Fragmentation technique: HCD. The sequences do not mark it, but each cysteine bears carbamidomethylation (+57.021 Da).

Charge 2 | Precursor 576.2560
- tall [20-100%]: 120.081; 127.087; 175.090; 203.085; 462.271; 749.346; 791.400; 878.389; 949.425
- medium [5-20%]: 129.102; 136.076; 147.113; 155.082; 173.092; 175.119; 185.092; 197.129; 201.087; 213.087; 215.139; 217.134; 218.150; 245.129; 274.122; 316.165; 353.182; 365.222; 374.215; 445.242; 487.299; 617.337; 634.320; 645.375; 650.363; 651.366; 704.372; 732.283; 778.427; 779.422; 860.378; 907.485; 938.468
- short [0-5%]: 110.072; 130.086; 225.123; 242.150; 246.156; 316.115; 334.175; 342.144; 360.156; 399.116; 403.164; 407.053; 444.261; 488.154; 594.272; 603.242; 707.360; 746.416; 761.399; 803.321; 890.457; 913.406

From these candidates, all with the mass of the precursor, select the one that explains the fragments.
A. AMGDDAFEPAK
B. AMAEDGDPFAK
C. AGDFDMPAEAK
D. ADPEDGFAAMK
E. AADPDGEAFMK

Candidate B: AMAEDGDPFAK. Matching the b and y ions to the spectrum gives 4 for A, 11 for B, 2 for C, 3 for D and 1 for E.

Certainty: 99%
Fragment ions:
- 120.081: Imm-F
- 129.102: y1-H2O
- 130.086: y1-NH3
- 147.113: y1
- 173.092: AE-CO internal
- 175.090: a2
- 185.092: DP-CO internal
- 201.087: AE internal
- 203.085: b2
- 213.087: DP internal
- 217.134: PF-CO internal
- 218.150: y2
- 245.129: PF internal
- 274.122: b3
- 316.115: AED internal
- 316.165: PFA internal
- 360.156: DPF internal
- 365.222: y3
- 403.164: b4
- 444.261: y4-H2O
- 445.242: y4-NH3
- 462.271: y4
- 634.320: y6
- 749.346: y7
- 860.378: y8-H2O
- 878.389: y8
- 949.425: y9